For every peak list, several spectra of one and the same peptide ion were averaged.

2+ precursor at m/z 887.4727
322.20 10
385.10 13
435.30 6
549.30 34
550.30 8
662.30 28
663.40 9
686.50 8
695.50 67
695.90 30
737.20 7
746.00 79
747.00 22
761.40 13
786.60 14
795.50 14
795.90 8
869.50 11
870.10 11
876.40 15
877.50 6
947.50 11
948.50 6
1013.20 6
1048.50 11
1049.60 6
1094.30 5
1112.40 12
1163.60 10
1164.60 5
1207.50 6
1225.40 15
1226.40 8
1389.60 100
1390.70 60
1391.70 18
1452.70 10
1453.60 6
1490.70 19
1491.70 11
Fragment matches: 322.20 is y2 +FR, 435.30 is y3 +I, 549.30 is y4 +N, 662.30 is y5 +L, 761.40 is y6 +V, 876.40 is y7 +D, 947.50 is y8 +A, 1048.50 is y9 +T, 1163.60 is y10 +D, 1389.60 is y12 +PE, 695.50 is y12++, 1490.70 is y13 +T, 746.00 is y13++, 795.50 is y14++ +V, 385.10 is b4, 1112.40 is b11, 1452.70 is b14 +LNI, 686.50 is y12-H2O++, 1207.50 is b12-H2O, 550.30 is y4 13C, 663.40 is y5 13C, 877.50 is y7 13C, 948.50 is y8 13C, 1049.60 is y9 13C, 1164.60 is y10 13C, 1390.70 is y12 13C, 1453.60 is b14 13C, 1491.70 is y13 13C
ID: ALVTPEDTADVLNIFR 99%
Calculated mass: 1772.9309 Da
Explained intensity: 79%
Cleavages seen: 12 of 15

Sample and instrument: The sample originates from Escherichia coli. Fragmentation type: CID. Fragments were measured at unit resolution, so match them within 0.5 m/z.